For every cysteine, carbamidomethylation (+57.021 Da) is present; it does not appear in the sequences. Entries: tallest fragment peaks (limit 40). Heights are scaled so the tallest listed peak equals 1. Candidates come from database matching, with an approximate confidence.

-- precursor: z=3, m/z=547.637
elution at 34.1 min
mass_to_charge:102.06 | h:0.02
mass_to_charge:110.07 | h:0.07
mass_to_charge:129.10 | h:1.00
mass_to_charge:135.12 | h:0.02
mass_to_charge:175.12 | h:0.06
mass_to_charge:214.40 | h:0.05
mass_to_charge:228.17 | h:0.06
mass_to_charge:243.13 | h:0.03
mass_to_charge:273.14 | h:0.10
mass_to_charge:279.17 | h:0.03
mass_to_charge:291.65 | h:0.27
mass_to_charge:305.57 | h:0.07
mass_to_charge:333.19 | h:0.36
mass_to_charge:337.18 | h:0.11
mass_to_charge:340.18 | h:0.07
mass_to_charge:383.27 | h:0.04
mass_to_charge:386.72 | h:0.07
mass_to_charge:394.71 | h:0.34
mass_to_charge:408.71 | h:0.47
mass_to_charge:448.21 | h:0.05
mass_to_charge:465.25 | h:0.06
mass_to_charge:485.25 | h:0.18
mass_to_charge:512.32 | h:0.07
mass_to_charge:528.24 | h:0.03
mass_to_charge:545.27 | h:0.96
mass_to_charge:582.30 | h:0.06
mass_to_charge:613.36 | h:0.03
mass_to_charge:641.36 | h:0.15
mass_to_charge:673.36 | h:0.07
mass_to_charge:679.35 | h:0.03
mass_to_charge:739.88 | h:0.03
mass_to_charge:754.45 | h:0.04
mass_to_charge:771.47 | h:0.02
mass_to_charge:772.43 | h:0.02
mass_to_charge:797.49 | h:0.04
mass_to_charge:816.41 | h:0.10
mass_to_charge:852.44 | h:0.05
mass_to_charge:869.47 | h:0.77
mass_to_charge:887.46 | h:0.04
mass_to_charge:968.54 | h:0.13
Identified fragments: [(175.12, "y1"), (333.19, "y3"), (448.21, "y4"), (545.27, "y5"), (273.14, "y5++"), (673.36, "y6"), (337.18, "y6++"), (772.43, "y7"), (386.72, "y7++"), (887.46, "y8"), (383.27, "b3"), (512.32, "b4"), (641.36, "b5"), (754.45, "b6"), (869.47, "b7"), (968.54, "b8"), (528.24, "y5-NH3"), (852.44, "b7-NH3"), (613.36, "a5"), (228.17, "int(VK)"), (102.06, "imm E")]
Peptide call: RIIEELDVKPDGTR - secure, 99%
Modified residues: none
Elemental formula: C70H121N21O24
Calculated monoisotopic mass: 1639.8893 Da
Neutral mass: 1639.889 Da
Termini: one end was not made by the enzyme
Order not shown by the fragments: R1-I3, G12-T13

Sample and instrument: Source species: Mus musculus. Experimental condition: treatment: pulsed SILAC heavy lysine diet. Proteolytic enzyme: trypsin. Fragmentation used: HCD.